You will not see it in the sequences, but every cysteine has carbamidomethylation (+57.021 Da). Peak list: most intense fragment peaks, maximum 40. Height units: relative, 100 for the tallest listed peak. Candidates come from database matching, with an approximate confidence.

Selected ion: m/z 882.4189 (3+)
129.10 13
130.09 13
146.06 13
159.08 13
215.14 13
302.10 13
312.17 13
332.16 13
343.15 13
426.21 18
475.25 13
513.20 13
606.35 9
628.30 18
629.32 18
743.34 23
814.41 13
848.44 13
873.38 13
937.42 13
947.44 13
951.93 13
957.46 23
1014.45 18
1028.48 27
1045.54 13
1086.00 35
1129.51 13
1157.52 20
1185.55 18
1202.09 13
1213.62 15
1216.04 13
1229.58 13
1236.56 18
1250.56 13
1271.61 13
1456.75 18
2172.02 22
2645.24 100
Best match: LRGWDDVDAEIEEIREEDQAEK
Match confidence: 0.90
Alternative assignments: -
Elemental formula: C111H173N31O44
Theoretical neutral mass: 2644.2253 Da
Explained intensity: 38%
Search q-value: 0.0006
Order not fixed by the main ion series: L1-D6, V7-D8, I11-D18, Q19-A20, E21-K22
Assigned peaks:
* 475.25 = y(4)
* 743.34 = b(6)
* 957.46 = b(8)
* 1028.48 = b(9)
* 1157.52 = b(10)
* 1086.00 = b(18)(2+)
* 1185.55 = b(20)(2+)
* 1229.58 = y(10)-NH3
* 2645.24 = prec

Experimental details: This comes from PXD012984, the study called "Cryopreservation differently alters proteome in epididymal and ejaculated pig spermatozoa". This one is from Sus scrofa domesticus. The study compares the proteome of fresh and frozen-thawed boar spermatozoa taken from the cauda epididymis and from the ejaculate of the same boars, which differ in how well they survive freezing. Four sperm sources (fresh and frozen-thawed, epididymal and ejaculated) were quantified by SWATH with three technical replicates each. Cleavage enzyme: trypsin. Data acquired on TripleTOF 5600.